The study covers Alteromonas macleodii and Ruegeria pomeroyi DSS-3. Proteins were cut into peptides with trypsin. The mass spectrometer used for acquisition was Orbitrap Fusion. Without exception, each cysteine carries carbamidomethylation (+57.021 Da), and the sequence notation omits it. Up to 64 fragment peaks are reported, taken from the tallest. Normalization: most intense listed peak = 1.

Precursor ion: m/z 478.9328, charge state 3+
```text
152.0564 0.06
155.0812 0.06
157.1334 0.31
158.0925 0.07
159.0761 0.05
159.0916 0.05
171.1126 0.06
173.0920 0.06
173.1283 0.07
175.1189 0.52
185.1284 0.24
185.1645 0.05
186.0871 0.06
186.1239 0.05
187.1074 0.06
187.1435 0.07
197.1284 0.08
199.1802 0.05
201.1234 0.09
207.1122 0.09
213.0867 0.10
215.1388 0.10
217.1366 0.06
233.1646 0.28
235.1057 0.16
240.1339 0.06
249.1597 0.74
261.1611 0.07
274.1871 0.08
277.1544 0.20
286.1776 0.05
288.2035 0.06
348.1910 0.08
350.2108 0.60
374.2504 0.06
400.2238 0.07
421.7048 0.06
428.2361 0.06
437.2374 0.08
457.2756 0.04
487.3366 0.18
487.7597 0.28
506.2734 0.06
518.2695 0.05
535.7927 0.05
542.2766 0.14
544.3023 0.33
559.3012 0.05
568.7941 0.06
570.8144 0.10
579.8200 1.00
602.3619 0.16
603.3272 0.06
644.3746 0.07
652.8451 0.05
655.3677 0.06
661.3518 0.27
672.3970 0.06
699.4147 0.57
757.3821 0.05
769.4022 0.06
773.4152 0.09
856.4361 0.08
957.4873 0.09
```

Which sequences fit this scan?
LYALTSNLNGGRR, secure

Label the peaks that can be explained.
579.8200 y11++
249.1597 a2+
175.1189 y1+
544.3023 y10++
157.1334 int. AL-CO
487.7597 y9++
661.3518 y12++
185.1284 int. AL
277.1544 b2+
235.1057 int. YA
542.2766 y5-NH3+
215.1388 int. LT
570.8144 y11-H2O++
957.4873 y9-NH3+
207.1122 int. YA-CO
437.2374 y8++
197.1284 int. LT-H2O
856.4361 y8-NH3+
348.1910 b3+
158.0925 y1-NH3+
187.1435 int. LT-CO
769.4022 y7-NH3+
428.2361 y4-NH3+
655.3677 y6-NH3+
559.3012 y5+
286.1776 int. ALT
652.8451 y12-NH3++
535.7927 y10-NH3++

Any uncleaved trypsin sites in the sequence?
Missed after R12; count 1.

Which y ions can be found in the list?
y1, y5, y8, y9, y10, y11 and y12.

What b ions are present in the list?
b2 and b3.

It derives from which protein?
Na(+)-translocating NADH-quinone reductase subunit A (nqrA, Q5LLJ1, Ruegeria pomeroyi), residues 361 to 373.